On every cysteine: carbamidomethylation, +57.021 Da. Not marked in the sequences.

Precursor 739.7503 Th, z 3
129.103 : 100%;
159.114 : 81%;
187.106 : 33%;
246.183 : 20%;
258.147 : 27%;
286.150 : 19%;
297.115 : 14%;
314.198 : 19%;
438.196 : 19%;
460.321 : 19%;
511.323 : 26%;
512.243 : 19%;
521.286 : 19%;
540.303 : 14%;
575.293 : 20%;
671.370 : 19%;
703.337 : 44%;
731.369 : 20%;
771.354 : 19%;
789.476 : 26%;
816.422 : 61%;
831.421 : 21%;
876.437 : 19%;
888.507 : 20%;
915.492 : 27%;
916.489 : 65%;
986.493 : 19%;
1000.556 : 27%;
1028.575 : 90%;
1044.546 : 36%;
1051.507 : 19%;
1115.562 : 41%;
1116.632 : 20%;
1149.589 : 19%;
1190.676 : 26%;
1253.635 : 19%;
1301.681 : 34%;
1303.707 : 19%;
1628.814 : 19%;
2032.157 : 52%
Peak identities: 246.183: y2 +VK, 460.321: y4 +TI, 187.106: b2 +SV, 258.147: b3 +A, 703.337: b7, 816.422: b8 +I, 915.492: b9 +V, 1028.575: b10 +L, 1301.681: b13 +SAD, 129.103: y1-H2O, 159.114: a2
Proposed peptide: SVASSDRIVLSADKNTLTIVK
Match confidence: 0.90
Molecular formula: C95H169N27O33
Precursor mass error: -3.8 ppm
Cleavages seen: 9 of 20
Observed mass: 2216.229 Da
Order not shown by the fragments: S1-V2, S4-R7, S11-D13, K14-L17, T18-I19, V20-K21

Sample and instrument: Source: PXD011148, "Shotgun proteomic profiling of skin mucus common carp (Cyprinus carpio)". Source organism: Cyprinus carpio. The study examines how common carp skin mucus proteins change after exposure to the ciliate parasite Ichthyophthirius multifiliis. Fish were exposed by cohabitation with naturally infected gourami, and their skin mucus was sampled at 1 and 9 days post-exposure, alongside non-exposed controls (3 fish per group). Conditions of this sample: material: skin mucus; treatment: Ichthyophthirius multifiliis exposure by cohabitation; time: 9 days post-exposure; group: exposed 9 days. The proteins underwent trypsin digestion. These spectra were measured on TripleTOF 5600.